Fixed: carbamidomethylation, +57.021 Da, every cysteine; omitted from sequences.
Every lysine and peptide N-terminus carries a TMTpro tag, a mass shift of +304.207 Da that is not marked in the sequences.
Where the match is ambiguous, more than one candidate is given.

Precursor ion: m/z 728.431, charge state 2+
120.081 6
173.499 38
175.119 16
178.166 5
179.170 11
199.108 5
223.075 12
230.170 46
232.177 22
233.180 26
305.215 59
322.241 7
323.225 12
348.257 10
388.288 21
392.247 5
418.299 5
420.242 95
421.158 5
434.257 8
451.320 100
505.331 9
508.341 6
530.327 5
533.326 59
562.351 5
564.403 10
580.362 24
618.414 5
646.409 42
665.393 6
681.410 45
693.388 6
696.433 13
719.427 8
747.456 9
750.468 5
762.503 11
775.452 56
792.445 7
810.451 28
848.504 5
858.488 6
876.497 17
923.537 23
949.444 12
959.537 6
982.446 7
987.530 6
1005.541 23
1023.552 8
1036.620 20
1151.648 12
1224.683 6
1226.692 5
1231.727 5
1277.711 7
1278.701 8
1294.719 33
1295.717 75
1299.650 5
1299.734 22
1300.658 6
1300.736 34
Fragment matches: 451.320 (y1); 420.242 (b1); 533.326 (b2); 305.215 (cleaved tag); 775.452 (b4); 681.410 (y3); 646.409 (b3); 810.451 (y4); 580.362 (y2); 1005.541 (b6); 923.537 (y5); 1036.620 (y6); 876.497 (b5); 747.456 (a4); 505.331 (a2); 719.427 (p-H2O^2); 792.445 (y4-H2O); 987.530 (b6-H2O); 858.488 (b5-H2O); 848.504 (a5); 392.247 (a1); 618.414 (a3); 562.351 (y2-H2O)
Call: DILETEK, probability 99%
Modified residues: only the fixed ones
Molecular formula: C52[13C]14H112N10[15N]4O21
Theoretical neutral mass: 1454.8478 Da
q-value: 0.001
Measured neutral mass: 1454.847 Da
Stretches of unproven order: none

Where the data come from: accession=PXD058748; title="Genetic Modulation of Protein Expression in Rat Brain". Sample species: Rattus norvegicus. Sample conditions: material: whole brain. Enzyme used for proteolysis: trypsin. Acquisition: HCD on Orbitrap Fusion.